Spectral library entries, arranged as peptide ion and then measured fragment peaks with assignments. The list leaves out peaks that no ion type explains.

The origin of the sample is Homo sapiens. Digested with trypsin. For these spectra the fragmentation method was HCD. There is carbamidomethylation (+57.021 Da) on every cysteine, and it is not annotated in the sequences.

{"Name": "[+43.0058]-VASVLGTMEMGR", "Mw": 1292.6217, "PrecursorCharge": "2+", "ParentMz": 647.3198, "peaks": [[143.082,32,"b1"],[159.113,6,"int. SV-CO"],[171.113,4,"int. LG"],[175.119,13,"y1"],[187.108,6,"int. SV"],[214.119,27,"b2"],[215.113,3,"y2-NH3"],[232.140,5,"y2"],[240.134,20,"int. ASV-H2O"],[258.144,6,"int. ASV"],[261.090,7,"int. ME"],[272.160,4,"int. LGT"],[283.140,100,"b3-H2O"],[301.150,19,"b3"],[363.183,13,"y3"],[371.229,3,"int. ASVL"],[382.165,4,"y7-H2O(2+)"],[382.208,39,"b4-H2O"],[400.218,6,"b4"],[419.159,5,"int. GTME"],[492.224,10,"y4"],[513.304,4,"b5"],[623.266,11,"y5"],[706.303,4,"y6-H2O"],[724.313,17,"y6"],[763.323,13,"y7-H2O"],[781.333,82,"y7"],[876.407,16,"y8-H2O"],[894.417,82,"y8"],[993.487,13,"y9"],[1080.519,21,"y10"],[1133.548,3,"y11-H2O"],[1151.555,18,"y11"]]}
Conf.: 99%